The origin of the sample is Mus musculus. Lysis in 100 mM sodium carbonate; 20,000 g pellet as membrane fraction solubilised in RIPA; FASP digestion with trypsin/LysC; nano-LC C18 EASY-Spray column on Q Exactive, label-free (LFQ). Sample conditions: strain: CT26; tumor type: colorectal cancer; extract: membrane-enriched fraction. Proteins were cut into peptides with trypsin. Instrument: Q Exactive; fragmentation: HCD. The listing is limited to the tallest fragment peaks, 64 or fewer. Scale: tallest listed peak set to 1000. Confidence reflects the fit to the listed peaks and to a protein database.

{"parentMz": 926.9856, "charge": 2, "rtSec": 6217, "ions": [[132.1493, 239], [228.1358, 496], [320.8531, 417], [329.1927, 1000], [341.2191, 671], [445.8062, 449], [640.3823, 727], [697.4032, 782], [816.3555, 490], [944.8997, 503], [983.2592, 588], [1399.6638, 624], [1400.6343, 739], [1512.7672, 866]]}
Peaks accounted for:
mz,ion
329.1927,y3 +PGR
640.3823,y6 +PIT
697.4032,y7 +G
1399.6638,y13
1512.7672,y14 +L
228.1358,b2 +NL
341.2191,b3 +L
Sequence: NLLLGC[Carbamidomethyl]ENELGPITPGR
How sure: strong
Molecular formula: C79H133N23O26S
Error: +2.9 ppm
Intensity explained: 60%
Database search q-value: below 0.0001
Protein match: Oxysterol-binding protein-related protein 5 (Osbpl5, Q9ER64)
Residues the ladder does not order: N1-L2, G5-L10, P12-T14, P15-R17